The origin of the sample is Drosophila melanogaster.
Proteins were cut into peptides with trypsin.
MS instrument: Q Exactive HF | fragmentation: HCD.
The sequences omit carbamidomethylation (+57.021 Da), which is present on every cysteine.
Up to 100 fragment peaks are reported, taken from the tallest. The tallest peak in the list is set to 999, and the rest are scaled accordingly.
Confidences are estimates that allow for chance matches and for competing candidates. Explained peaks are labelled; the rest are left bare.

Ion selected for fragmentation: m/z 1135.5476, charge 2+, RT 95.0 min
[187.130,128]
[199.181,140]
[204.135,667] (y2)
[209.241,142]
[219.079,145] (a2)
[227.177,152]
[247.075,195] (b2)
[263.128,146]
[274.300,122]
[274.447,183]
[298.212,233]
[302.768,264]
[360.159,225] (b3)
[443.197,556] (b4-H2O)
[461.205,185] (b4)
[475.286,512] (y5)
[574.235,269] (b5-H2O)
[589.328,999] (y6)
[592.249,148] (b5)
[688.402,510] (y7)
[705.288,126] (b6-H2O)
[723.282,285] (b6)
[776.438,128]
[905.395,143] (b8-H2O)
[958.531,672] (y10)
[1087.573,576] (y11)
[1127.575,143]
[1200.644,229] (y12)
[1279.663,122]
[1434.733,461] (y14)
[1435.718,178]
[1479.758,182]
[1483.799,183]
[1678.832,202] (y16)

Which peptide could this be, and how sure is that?
DMITMMLSM[Oxidation]LEGNVVNGTIGK - 0.99

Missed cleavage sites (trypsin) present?
Missed sites: 0.

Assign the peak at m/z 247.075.
Identity of m/z 247.075: b2 - the first 2 residues (DM), charge 1+.

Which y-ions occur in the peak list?
y2, y5, y6, y7, y10, y11, y12, y14 and y16.